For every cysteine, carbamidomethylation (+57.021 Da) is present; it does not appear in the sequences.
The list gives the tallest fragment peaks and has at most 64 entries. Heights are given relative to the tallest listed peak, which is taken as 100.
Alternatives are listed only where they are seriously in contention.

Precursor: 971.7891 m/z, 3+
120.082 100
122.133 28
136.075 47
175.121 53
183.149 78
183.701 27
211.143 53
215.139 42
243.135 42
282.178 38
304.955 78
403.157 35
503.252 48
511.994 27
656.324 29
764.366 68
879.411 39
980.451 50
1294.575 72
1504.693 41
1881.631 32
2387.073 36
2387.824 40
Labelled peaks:
y1 +R 175.12
y5 503.25
y8 +GGF 764.37
y9 +D 879.41
y10 +T 980.45
y13 +ANE 1294.58
y15 +PI 1504.69
int PI-CO 183.15
int PI 211.14
imm. F 120.08
imm. Y 136.08
Likeliest peptide: YESLGGPVSSDLGFPIANETDGGFGPSSR
Estimated confidence: good
Also possible: none found
PTMs: none | Formula: C127H189N33O46 | Monoisotopic mass: 2912.3464 Da | Precursor error: -0.3 ppm | Intensity explained: 59% | Backbone bonds with an ion: 7 of 28 | Residues the ladder does not order: Y1-F14, P15-I16, A17-E19, G22-F24, G25-S28

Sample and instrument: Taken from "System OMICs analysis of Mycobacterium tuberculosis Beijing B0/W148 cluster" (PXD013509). Sample organism: Mycobacterium tuberculosis. Sample conditions: material: cells; medium: Middlebrook 7H9 with OADC; extract: whole-cell lysate, in-gel trypsin digest. Cleaved with trypsin. The peptides were measured on Q Exactive.